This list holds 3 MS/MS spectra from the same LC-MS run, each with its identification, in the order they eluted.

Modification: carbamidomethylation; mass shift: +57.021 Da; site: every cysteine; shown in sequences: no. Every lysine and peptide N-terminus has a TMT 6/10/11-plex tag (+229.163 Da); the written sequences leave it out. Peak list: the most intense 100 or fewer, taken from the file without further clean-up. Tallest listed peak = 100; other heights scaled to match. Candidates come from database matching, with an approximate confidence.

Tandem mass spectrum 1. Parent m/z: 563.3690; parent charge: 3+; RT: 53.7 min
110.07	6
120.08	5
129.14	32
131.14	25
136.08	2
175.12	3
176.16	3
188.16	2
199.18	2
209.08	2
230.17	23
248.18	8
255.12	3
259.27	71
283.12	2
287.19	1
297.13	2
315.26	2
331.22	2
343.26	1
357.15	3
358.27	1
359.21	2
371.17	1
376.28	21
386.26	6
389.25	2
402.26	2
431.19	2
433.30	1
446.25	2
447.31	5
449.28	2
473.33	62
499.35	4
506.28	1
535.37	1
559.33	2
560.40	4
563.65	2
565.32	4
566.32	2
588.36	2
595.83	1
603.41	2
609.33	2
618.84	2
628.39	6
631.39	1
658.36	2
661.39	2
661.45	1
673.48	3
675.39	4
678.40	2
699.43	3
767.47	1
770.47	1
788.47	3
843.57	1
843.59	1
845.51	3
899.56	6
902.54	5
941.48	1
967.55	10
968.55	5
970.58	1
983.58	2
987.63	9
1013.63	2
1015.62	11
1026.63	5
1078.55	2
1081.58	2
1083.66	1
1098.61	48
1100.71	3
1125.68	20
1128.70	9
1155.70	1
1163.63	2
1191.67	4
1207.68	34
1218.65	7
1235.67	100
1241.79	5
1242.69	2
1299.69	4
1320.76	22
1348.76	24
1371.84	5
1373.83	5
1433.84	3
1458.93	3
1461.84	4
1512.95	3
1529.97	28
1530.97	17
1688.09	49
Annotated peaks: 376.28 (y1) | 447.31 (y2) | 560.40 (y3) | 673.48 (y4) | 843.59 (y6) | 359.21 (b1) | 845.51 (b3) | 902.54 (b4) | 1015.62 (b5) | 1128.70 (b6) | 1241.79 (b7) | 358.27 (y1-18) | 331.22 (a1) | 987.63 (a5) | 1100.71 (a6) | 1688.09 (parent) | 230.17 (tag ion) | 129.14 (reporter) | 131.14 (reporter)
Putative peptide: EKEGLLLAK, probability 90%
Theoretical neutral mass: 1687.0852 Da; Explained intensity: 25%; Bond coverage: 7 of 8; Protein: Endoribonuclease YloC (yloC, O34441); Position in protein: 149-157
Looks chimeric with: TDLPAFRPGDTLR (3+), giving 175.12 (y1) | 389.25 (y3) | 446.25 (b2) | 559.33 (b3) | 658.36 (y6) | 1242.69 (y11) | 1299.69 (b10)

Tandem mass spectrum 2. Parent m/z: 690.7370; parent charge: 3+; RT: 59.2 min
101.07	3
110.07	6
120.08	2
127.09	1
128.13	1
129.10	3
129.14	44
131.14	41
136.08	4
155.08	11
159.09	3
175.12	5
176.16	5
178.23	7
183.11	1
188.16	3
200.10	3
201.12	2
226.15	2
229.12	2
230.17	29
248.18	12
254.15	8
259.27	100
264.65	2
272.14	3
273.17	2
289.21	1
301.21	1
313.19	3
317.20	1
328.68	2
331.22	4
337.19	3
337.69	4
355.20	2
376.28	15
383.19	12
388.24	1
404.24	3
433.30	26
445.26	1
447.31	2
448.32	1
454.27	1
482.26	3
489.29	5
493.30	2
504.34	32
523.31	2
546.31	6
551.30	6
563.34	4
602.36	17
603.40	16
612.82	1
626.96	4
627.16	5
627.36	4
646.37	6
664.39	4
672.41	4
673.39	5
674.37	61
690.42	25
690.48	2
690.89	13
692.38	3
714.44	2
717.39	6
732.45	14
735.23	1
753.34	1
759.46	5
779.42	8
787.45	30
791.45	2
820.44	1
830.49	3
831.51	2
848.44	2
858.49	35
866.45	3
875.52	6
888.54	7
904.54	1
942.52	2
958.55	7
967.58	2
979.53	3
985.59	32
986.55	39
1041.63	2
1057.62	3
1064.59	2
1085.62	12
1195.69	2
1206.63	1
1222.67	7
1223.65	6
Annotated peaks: 376.28 (y1) | 433.30 (y2) | 504.34 (y3) | 603.40 (y4) | 732.45 (y5) | 831.51 (y6) | 888.54 (y7) | 985.59 (y8) | 493.30 (y8^2) | 331.22 (b1) | 388.24 (b2) | 489.29 (b3) | 546.31 (b4) | 674.37 (b5) | 787.45 (b6) | 858.49 (b7) | 986.55 (b8) | 1085.62 (b9) | 714.44 (y5-18) | 967.58 (y8-18) | 1195.69 (y10-17) | 1222.67 (b11-17) | 646.37 (a5) | 759.46 (a6) | 830.49 (a7) | 958.55 (a8) | 1057.62 (a9) | 127.09 (int PG-28) | 155.08 (int PG) | 200.10 (int AQ) | 201.12 (int VE-28) | 229.12 (int VE) | 254.15 (int VPG) | 313.19 (int QLA) | 383.19 (int PGVE) | 482.26 (int PGVEV) | 101.07 (Q immonium) | 230.17 (tag ion) | 128.13 (reporter) | 129.14 (reporter) | 131.14 (reporter)
Putative peptide: TGTGQLAQVPGVEVAGK, probability 99%
Theoretical neutral mass: 2069.1886 Da; Explained intensity: 62%; Bond coverage: 16 of 16; Protein: Penicillin-binding protein 1A/1B (ponA, P39793); Position in protein: 557-573

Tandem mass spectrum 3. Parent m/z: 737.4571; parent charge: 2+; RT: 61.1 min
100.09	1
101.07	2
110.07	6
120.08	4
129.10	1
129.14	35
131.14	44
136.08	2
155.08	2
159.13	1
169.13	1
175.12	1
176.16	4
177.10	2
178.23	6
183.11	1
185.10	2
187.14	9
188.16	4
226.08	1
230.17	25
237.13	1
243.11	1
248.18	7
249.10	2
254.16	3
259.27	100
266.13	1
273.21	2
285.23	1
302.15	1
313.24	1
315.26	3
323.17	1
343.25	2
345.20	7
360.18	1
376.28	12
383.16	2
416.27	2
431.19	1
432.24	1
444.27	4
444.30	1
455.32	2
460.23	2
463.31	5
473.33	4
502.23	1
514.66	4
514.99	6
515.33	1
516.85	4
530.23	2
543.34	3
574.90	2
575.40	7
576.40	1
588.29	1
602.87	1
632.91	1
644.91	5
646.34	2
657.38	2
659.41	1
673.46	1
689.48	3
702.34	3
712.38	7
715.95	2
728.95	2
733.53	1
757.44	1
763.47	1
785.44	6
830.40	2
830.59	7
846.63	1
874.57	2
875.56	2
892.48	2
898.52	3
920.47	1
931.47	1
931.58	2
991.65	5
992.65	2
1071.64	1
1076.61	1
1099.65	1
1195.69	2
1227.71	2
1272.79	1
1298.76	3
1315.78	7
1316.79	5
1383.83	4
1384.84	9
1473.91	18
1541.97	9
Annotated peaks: 376.28 (y1) | 463.31 (y2) | 689.48 (y4) | 931.58 (y6) | 345.20 (b1) | 444.27 (b2) | 543.34 (b3) | 657.38 (b4) | 785.44 (b5) | 898.52 (b6) | 416.27 (a2) | 757.44 (a5) | 728.95 (parent-17^2) | 1473.91 (parent) | 101.07 (Q immonium) | 230.17 (tag ion) | 129.14 (reporter) | 131.14 (reporter)
Putative peptide: DVVNQIISK, probability 90%
Theoretical neutral mass: 1472.8968 Da; Explained intensity: 36%; Bond coverage: 8 of 8; Protein: Uncharacterized protein YfjC (yfjC, O31556); Position in protein: 247-255

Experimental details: The sample was prepared from Bacillus subtilis PY79. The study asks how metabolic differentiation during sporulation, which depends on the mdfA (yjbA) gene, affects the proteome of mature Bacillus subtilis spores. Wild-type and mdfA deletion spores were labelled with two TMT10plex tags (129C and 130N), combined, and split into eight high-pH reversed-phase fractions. Conditions of this sample: strain: PY79; material: mature spores; extract: high pH reversed-phase peptide fraction; fraction: 5. The digest was prepared with trypsin. Data were collected on Orbitrap Fusion.